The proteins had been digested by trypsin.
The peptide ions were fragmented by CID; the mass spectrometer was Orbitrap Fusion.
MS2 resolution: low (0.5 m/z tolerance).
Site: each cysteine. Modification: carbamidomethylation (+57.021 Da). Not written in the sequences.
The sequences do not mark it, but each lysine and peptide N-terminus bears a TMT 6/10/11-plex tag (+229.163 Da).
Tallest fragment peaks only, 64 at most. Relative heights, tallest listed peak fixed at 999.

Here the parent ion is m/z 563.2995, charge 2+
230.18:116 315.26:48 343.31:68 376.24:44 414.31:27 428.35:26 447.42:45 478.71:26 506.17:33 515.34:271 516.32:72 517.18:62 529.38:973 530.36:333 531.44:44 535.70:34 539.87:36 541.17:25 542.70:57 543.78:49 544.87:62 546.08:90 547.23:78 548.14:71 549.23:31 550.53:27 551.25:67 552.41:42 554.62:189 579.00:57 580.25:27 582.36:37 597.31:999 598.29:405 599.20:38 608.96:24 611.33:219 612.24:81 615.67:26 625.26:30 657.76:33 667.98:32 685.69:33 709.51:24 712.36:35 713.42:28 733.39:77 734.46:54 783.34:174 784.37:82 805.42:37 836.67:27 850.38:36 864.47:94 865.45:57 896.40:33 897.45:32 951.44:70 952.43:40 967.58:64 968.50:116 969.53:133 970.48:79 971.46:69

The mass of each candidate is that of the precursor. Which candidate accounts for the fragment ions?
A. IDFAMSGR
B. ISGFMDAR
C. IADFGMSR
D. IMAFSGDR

Answer: C, IADFGMSR.

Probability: 0.99
Peak labels: 315.26: a1; 343.31: b1; 376.24: y3-NH3; 414.31: b2; 529.38: b3; 530.36: b3 isotope; 554.62: parent-H2O^2+; 580.25: y5-NH3; 597.31: y5; 598.29: y5 isotope; 712.36: y6; 733.39: b5; 783.34: y7; 784.37: y7 isotope; 864.47: b6; 865.45: b6 isotope; 951.44: b7; 952.43: b7 isotope